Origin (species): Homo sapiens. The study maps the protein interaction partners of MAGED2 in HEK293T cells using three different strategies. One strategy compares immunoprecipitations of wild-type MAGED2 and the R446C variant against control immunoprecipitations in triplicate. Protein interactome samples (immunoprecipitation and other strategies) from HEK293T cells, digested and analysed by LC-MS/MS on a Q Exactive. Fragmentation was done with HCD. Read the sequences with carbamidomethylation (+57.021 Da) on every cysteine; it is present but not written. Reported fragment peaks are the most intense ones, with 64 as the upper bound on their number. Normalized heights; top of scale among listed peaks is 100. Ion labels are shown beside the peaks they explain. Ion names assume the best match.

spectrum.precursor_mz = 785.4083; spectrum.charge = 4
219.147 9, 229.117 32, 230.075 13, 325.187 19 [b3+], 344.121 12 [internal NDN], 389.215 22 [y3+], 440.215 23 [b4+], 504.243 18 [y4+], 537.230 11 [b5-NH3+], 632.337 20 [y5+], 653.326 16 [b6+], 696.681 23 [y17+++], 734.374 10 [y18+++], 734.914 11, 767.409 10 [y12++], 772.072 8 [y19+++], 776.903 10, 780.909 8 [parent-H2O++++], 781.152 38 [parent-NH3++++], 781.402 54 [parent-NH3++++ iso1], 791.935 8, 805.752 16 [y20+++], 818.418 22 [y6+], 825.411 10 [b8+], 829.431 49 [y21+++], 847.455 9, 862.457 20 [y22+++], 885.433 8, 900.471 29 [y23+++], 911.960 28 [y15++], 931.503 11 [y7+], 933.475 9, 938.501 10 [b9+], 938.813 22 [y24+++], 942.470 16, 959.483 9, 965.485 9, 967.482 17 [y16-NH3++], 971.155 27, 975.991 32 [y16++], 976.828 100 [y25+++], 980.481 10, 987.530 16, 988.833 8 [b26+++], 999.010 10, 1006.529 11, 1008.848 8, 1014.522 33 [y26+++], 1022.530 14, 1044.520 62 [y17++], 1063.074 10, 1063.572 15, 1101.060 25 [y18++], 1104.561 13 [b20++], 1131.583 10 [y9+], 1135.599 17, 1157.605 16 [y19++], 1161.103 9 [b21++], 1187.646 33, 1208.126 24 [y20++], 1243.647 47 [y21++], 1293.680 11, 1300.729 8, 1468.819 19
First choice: PLNDNVATLLHQSSDRFVAELWKDVDR (99%)
PTMs: none
Elemental formula: C138H216N40O44
Calculated monoisotopic mass: 3137.5894 Da
Bond coverage: 20 of 26
From protein: Myosin-10 (MYH10, P35580)